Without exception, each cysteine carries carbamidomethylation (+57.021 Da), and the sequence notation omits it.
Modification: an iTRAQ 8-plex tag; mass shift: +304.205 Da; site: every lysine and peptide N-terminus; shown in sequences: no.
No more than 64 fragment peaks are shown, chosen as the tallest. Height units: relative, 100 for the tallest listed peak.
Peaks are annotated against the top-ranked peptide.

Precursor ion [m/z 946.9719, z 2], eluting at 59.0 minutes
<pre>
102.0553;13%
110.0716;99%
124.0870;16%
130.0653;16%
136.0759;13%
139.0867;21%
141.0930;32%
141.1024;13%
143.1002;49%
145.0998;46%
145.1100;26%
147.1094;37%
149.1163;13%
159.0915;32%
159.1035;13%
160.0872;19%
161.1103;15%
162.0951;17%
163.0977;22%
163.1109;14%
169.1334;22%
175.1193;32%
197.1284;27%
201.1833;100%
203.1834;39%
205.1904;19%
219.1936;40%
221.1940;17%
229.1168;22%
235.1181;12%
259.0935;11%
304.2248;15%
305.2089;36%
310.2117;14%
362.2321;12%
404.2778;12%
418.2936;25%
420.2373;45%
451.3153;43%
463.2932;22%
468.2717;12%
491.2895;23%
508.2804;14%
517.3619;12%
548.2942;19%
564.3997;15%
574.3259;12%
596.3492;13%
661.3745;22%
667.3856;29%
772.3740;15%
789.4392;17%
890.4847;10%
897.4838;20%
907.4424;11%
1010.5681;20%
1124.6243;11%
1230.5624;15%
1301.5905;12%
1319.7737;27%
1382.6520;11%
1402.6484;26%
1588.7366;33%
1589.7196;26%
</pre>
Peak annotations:
175.1193	y1
772.3740	y7
1230.5624	y11
1301.5905	y12
1402.6484	y13
491.2895	b1
574.3259	b2-H2O
463.2932	a1
102.0553	imm. E
159.0915	imm. W
Call: WTAANSWGPAWGER
Estimated confidence: more likely than not
Precursor neutral mass: 1891.929 Da

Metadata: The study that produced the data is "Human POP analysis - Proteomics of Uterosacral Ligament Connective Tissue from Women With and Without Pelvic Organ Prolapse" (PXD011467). This sample is of Homo sapiens origin. Experimental condition: material: uterosacral ligament connective tissue. Protease: trypsin. Spectra were acquired on Q Exactive.